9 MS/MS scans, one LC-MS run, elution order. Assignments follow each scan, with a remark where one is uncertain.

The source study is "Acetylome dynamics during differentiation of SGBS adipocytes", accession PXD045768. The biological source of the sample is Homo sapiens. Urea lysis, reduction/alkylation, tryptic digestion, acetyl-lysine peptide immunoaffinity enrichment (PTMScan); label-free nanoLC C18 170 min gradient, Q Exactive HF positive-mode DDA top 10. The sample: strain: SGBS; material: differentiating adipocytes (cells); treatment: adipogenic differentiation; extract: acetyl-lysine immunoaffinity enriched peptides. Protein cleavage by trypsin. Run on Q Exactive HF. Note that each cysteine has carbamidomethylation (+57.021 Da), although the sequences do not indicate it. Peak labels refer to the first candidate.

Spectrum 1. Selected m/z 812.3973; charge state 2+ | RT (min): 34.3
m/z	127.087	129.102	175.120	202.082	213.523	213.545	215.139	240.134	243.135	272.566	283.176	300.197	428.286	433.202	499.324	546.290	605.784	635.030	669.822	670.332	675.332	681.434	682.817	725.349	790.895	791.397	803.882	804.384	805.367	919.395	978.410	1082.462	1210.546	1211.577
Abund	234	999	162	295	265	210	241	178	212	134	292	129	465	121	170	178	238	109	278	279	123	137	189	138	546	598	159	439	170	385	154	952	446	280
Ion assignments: 175.120 is y1, 433.202 is y3, 546.290 is y4, 675.332 is y5, 804.384 is y6, 919.395 is y7, 1082.462 is y8, 1210.546 is y9, 605.784 is y9^2, 243.135 is b2, 215.139 is a2
Rank 1: IEK[Acetyl]KYDEELEER selected as M+1 [0.98]

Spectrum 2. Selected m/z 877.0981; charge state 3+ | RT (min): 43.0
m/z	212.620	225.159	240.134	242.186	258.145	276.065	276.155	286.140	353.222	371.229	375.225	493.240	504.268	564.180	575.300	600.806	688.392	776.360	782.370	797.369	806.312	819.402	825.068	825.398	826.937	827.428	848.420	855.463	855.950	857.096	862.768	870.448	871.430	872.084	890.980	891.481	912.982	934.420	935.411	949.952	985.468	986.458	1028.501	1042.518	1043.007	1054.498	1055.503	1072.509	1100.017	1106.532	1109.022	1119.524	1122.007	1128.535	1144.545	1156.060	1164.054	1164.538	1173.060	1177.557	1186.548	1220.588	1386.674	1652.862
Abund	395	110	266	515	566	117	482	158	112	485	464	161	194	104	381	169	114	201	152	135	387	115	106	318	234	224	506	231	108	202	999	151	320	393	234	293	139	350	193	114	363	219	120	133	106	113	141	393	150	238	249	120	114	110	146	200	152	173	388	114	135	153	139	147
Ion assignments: 276.155 is y2, 375.225 is y3, 504.268 is y4, 575.300 is y5, 688.392 is y6, 848.420 is y7, 985.468 is y8, 493.240 is y8^2, 1072.509 is y9, 242.186 is b2, 371.229 is b3, 806.312 is b6, 934.420 is b7, 1144.545 is b9, 1386.674 is b11, 258.145 is y2-H2O, 1054.498 is y9-H2O, 1055.503 is y9-NH3, 225.159 is b2-NH3, 353.222 is b3-H2O, 276.065 is internal CD
Rank 1: LKECCDKPLLEK[Acetyl]SHCIAEVEK selected as M+1 [0.55]; else LKECCDK[Acetyl]PLLEKSHCIAEVEK selected as M+1 [0.45]

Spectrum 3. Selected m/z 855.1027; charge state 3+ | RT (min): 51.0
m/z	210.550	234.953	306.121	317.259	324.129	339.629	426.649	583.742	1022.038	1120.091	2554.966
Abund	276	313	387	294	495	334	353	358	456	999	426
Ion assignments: 1022.038 is y18^2, 1120.091 is y20^2, 324.129 is b3, 306.121 is b3-H2O
Rank 1: EGHPVTSEPSRPEPAVFK[Acetyl]ATLDR selected as M+1 [0.60]

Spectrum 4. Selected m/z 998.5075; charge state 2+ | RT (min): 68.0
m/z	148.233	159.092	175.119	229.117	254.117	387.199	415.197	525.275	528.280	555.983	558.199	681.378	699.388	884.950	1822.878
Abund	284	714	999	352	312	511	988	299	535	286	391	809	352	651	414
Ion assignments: 175.119 is y1, 387.199 is y3, 699.388 is y6, 229.117 is b2, 415.197 is b3, 528.280 is b4, 681.378 is y6-H2O, 525.275 is internal PDVGR, 159.092 is immonium W
Rank 1: VEWIIVQCGPDVGRPDR [0.90]

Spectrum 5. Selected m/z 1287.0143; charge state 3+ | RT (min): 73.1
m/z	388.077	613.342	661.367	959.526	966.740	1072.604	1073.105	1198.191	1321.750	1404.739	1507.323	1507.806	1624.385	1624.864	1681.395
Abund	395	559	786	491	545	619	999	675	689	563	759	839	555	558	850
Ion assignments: 959.526 is y9, 1321.750 is y13, 661.367 is y13^2, 1073.105 is y20^2, 1198.191 is y22^2, 1507.323 is y29^2, 1624.385 is y31^2, 1681.395 is y32^2
Rank 1: GGNVGINSFGFGGSNVHIILRPN[Deamidated]TQPPPAPAPHATLPR [0.25]; else GGNVGINSFGFGGSNVHIILRPNTQ[Deamidated]PPPAPAPHATLPR [0.20]; else GGNVGINSFGFGGSN[Deamidated]VHIILRPNTQPPPAPAPHATLPR [0.05]

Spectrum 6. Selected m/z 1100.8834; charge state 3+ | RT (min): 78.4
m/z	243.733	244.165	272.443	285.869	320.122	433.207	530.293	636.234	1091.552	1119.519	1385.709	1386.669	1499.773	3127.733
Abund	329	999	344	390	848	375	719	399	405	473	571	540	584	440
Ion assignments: 244.165 is y2, 530.293 is y5, 1385.709 is y13, 1091.552 is y21^2, 320.122 is b3, 433.207 is b4, 1119.519 is b10
Rank 1: N[Deamidated]GFIQSLKDDPSQSANVLGEAQKLNDSQAPK [0.55]

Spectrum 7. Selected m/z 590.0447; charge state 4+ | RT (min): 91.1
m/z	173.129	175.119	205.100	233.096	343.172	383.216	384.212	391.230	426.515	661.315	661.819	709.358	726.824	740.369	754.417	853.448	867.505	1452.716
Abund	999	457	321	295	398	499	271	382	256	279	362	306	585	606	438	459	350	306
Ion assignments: 175.119 is y1, 383.216 is y3, 740.369 is y6, 853.448 is y7, 661.315 is y11^2, 726.824 is y12^2, 173.129 is a2, 205.100 is internal TM-CO, 233.096 is internal TM, 661.819 is y11^2 13C
Rank 1: SLTMFVLIMNGCHIEIDAHR [0.90]

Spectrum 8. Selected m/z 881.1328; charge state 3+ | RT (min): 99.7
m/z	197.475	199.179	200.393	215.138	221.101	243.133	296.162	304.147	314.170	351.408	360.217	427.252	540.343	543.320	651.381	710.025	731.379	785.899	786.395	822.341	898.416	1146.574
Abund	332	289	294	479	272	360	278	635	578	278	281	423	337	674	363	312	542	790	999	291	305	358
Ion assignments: 543.320 is y5, 731.379 is y7, 785.899 is y14^2, 243.133 is b2, 314.170 is b3, 427.252 is b4, 540.343 is b5, 296.162 is b3-H2O, 215.138 is a2, 786.395 is y14^2 13C
Rank 1: ELAILLGMLDPAEK[Acetyl]DEKGMPVTAR selected as M+2 [0.50]; else ELAILLGMLDPAEKDEK[Acetyl]GMPVTAR selected as M+2 [0.40]

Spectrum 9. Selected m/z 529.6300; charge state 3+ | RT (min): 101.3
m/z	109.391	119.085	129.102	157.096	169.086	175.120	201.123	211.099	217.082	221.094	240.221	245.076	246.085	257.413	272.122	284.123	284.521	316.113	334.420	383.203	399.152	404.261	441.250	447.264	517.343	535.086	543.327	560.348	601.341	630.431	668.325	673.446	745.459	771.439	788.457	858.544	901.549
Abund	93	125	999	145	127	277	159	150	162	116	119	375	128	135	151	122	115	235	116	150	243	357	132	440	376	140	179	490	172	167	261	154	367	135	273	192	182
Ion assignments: 175.120 is y1, 447.264 is y3, 560.348 is y4, 788.457 is y6, 901.549 is y7, 157.096 is b2, 272.122 is b3, 543.327 is y4-NH3, 771.439 is y6-NH3, 668.325 is b7-H2O, 129.102 is a2, 217.082 is internal DE-CO, 245.076 is internal DE, 316.113 is internal DEA
Rank 1: GVDEATIIDILTK[Carbamyl]R [0.85]